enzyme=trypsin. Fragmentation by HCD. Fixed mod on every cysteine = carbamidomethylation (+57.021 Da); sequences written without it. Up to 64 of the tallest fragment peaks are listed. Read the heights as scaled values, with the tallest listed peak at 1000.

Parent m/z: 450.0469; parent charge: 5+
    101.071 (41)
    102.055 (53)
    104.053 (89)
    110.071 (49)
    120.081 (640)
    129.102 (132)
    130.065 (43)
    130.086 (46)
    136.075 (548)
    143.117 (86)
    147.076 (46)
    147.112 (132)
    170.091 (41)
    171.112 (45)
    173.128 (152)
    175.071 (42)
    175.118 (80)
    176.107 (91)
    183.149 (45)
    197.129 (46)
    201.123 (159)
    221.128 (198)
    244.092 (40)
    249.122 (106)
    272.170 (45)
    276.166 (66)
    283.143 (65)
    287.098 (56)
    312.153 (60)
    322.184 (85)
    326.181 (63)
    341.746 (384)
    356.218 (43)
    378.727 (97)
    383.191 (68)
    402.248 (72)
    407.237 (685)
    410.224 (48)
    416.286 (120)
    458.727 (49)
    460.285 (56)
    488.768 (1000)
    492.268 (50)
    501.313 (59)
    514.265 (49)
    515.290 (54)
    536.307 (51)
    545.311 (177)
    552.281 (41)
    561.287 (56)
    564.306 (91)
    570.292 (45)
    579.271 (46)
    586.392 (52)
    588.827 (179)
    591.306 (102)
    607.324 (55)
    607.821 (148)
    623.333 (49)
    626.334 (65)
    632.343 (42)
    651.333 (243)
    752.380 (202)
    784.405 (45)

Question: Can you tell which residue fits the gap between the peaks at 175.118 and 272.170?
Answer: The difference is 97.052, which corresponds to proline (P), residue mass 97.053.

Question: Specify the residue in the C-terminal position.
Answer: That is arginine (R).

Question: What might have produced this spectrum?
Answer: LSSARPGGLGSSSLYGLGASRPR
Confidence: confident, 99%

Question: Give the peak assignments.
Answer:
- y9++, 488.768
- y8++, 407.237
- imm(Y), 136.075
- y11++, 588.827
- y10++, 545.311
- b2, 201.123
- a2, 173.128
- y7++, 378.727
- int(GL-CO), 143.117
- y6++, 322.184
- y1, 175.118
- y6-NH3, 626.334
- y9+++, 326.181
- b5, 515.290
- y10-H2O++, 536.307
- b11++, 492.268
- y12-H2O++, 623.333
- int(SS-CO), 147.076
- int(GL), 171.112
- b13-H2O++, 570.292
- y2, 272.170
- y12++, 632.343
- int(SS), 175.071

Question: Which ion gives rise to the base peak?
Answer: For m/z 488.768, the assignment is y9++: the last 9 residues (YGLGASRPR), charge 2+.

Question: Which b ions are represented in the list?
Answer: b2, b5 and b11.